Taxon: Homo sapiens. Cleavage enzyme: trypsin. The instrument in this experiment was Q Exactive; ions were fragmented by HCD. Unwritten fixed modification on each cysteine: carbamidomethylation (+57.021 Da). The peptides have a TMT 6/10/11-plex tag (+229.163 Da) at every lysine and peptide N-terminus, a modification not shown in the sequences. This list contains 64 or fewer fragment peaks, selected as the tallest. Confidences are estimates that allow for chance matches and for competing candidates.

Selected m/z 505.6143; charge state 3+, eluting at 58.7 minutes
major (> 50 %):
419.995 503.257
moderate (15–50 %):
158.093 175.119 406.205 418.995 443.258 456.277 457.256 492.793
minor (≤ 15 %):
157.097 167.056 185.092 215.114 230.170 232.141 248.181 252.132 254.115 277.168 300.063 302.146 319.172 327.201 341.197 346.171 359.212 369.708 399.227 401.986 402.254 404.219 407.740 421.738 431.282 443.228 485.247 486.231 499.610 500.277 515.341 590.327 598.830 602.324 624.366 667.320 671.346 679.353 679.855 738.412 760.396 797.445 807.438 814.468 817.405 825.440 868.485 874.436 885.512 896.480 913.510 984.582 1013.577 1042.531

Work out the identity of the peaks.
175.119: y1; 232.141: y2; 319.172: y3; 406.205: y4; 503.257: y5; 252.132: y5 2+; 602.324: y6; 760.396: y8; 874.436: y10; 1042.531: y12; 421.738: b7 2+; 913.510: b8; 457.256: b8 2+; 598.830: b11 2+; 158.093: y1-NH3; 215.114: y2-NH3; 302.146: y3-NH3; 485.247: y5-H2O; 486.231: y5-NH3; 456.277: b2-NH3; 277.168: b3-NH3 2+; 624.366: b4-NH3; 341.197: b5-NH3 2+; 738.412: b6-NH3; 369.708: b6-NH3 2+; 825.440: b7-NH3; 896.480: b8-NH3; 885.512: a8; 499.610: precursor-H2O 3+; 157.097: PS-CO internal; 185.092: PS internal; 230.170: tag ion

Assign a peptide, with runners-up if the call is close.
SRPAGGSAVPSSGR 0.99

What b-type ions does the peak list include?
b7, b8 and b11.

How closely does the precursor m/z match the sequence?
The deviation from the calculated m/z of 505.6127 is +3.1 ppm.